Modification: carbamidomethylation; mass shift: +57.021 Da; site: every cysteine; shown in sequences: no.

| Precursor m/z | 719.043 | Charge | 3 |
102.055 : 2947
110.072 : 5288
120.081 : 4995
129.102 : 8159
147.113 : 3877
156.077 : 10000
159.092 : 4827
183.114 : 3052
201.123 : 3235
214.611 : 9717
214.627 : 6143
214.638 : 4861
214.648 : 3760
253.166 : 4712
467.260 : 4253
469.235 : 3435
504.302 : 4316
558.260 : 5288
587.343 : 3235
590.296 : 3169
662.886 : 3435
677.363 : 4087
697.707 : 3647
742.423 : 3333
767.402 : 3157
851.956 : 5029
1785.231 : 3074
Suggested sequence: LRPHGM[Oxidation]QTLESFFKPLTH
Assignment confidence: fairly confident, 90%
Other contenders: none
Modifications: oxidation on M6
Molecular formula: C98H151N27O26S
Intensity explained: 40%
Bond coverage: 6 of 17
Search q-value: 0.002
Organism: Mus musculus
Order not fixed by the main ion series: L1-H4, G5-T8, L9-E10, S11-F12, F13-K14, P15-T17
Fragment matches:
102.055  imm(E)
110.072  imm(H)
120.081  imm(F)
156.077  y1
253.166  b2-NH3
467.260  y4
469.235  b8++
504.302  b4
590.296  b10++
697.707  p-CH4SO+++
742.423  y6

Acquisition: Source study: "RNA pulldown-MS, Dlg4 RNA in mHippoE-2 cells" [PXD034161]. Source organism: Mus musculus. Sample details: strain: mHippoE-2; material: hippocampal cell line lysate; extract: RNA pulldown, streptavidin-agarose, biotin elution. Peptides were generated by digestion with trypsin. Spectrometer: Q Exactive HF.